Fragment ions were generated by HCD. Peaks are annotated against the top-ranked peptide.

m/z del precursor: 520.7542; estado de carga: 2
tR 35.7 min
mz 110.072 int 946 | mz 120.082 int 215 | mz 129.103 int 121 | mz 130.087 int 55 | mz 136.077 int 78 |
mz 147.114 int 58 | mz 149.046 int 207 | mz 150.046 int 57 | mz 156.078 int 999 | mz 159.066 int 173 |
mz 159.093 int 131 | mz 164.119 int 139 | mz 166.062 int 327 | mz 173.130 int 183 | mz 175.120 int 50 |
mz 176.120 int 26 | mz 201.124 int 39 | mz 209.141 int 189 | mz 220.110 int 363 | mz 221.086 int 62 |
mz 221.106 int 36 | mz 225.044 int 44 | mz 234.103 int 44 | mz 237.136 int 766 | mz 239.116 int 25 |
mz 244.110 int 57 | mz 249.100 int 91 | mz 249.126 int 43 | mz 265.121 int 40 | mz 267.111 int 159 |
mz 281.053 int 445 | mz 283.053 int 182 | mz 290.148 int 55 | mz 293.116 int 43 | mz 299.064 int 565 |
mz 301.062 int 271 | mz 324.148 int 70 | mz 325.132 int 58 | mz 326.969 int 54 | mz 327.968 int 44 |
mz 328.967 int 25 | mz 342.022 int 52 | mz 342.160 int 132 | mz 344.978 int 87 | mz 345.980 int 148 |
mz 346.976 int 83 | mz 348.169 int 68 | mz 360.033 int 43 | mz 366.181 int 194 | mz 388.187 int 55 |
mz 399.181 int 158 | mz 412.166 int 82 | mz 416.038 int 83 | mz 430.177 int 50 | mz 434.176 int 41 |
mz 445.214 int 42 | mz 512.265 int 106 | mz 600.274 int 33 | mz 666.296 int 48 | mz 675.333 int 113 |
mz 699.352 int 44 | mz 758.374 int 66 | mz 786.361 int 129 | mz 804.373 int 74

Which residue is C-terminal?
H (histidine).

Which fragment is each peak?
- 110.072: immonium H
- 136.077: immonium Y
- 156.078: y1
- 159.093: immonium W
- 209.141: a2
- 237.136: b2
- 239.116: internal-HE-CO
- 244.110: internal-GW
- 249.100: internal-HE-H2O
- 265.121: internal-EY-CO
- 267.111: internal-HE
- 293.116: internal-EY
- 324.148: y2-H2O
- 342.160: y2
- 348.169: b3-H2O
- 366.181: b3
- 399.181: y3
- 412.166: internal-HEY-H2O
- 430.177: internal-HEY
- 512.265: y4
- 675.333: y5
- 699.352: b6
- 786.361: y6-H2O
- 804.373: y6

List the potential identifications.
VHEYLGWH 0.99

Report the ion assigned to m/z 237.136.
Ion: b2. m/z: 237.136. Corresponds to the first 2 residues (VH), charge 1+.